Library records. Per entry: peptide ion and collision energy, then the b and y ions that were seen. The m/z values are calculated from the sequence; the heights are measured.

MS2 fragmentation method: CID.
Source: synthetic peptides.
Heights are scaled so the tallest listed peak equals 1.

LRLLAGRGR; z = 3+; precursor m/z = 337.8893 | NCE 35
175.12 0.03 "y1"
194.62 0.02 "y3++"
232.14 0.03 "y2"
258.65 0.02 "y5++"
270.19 0.06 "b2"
312.71 0.02 "b6++"
315.20 0.11 "y6++"
371.74 0.37 "y7++"
383.28 0.06 "b3"
388.24 1.00 "y3"
390.76 0.02 "b7++"
449.79 0.05 "y8++"
496.36 0.05 "b4"

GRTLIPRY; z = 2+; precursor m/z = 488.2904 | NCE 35
214.13 0.11 "b2"
214.63 0.06 "b4++"
315.18 0.06 "b3"
319.70 0.33 "b6++"
397.75 0.94 "b7++"
428.26 0.11 "b4"
435.24 0.61 "y3"
459.78 0.11 "y7++"
541.35 1.00 "b5"
548.32 0.22 "y4"
661.40 0.39 "y5"
762.45 0.61 "y6"

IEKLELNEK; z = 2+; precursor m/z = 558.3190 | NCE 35
242.66 0.03 "b4++"
243.13 0.13 "b2"
276.16 0.04 "y2"
316.67 0.01 "y5++"
371.23 0.08 "b3"
373.21 0.03 "y6++"
390.20 0.09 "y3"
420.74 0.02 "b7++"
437.26 1.00 "y7++"
484.31 0.23 "b4"
485.27 0.11 "b8++"
501.78 0.30 "y8++"
503.28 0.24 "y4"
613.36 0.12 "b5"
632.33 0.50 "y5"
726.44 0.09 "b6"
745.41 0.86 "y6"
840.48 0.05 "b7"
873.50 0.55 "y7"
969.53 0.10 "b8"
1002.55 0.06 "y8"